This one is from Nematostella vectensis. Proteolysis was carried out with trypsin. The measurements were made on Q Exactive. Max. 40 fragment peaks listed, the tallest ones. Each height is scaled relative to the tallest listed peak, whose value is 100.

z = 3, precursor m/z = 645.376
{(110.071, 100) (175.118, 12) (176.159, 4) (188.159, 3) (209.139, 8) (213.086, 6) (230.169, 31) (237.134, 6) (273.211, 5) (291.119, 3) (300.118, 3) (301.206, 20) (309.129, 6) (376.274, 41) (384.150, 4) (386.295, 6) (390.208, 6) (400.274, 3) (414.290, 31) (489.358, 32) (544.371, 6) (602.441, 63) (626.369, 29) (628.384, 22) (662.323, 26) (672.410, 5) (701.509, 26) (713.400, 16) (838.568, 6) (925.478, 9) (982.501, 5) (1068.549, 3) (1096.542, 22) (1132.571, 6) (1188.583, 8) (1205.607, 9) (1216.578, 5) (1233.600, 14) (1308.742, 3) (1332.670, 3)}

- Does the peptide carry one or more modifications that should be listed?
  Yes, this peptide has a TMT 6/10/11-plex tag on the N-terminus and a TMT 6/10/11-plex tag on K14.

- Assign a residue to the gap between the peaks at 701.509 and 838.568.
  Observed 137.059, residue mass 137.059, matched to histidine (H).

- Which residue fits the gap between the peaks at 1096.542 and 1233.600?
  The match is histidine (H): gap 137.058, residue mass 137.059.

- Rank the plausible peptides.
  (+229.16)-ALPDSPDGNHVLLK(+229.16), probability 99%

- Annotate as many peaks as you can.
  376.274 (y(1)) | 489.358 (y(2)) | 602.441 (y(3)) | 701.509 (y(4)) | 838.568 (y(5)) | 1308.742 (y(10)) | 301.206 (b(1)) | 414.290 (b(2)) | 626.369 (b(4)) | 713.400 (b(5)) | 925.478 (b(7)) | 982.501 (b(8)) | 1096.542 (b(9)) | 1233.600 (b(10)) | 1332.670 (b(11)) | 1216.578 (b(10)-NH3) | 273.211 (a(1)) | 386.295 (a(2)) | 1068.549 (a(9)) | 1205.607 (a(10)) | 209.139 (int. HV-CO) | 213.086 (int. PD) | 237.134 (int. HV) | 300.118 (int. PDS) | 309.129 (int. GNH) | 384.150 (int. PDGN) | 110.071 (Imm-H) | 230.169 (tag ion)

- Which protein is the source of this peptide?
  PurE domain-containing protein (NEMVEDRAFT_v1g142804, A7T273), residues 17 to 30.

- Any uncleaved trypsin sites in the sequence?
  Zero missed sites.

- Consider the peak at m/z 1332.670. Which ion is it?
  The ion b(11) accounts for m/z 1332.670: the first 11 residues (ALPDSPDGNHV), charge 1+.

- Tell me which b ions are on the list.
  b1, b2, b4, b5, b7, b8, b9, b10 and b11.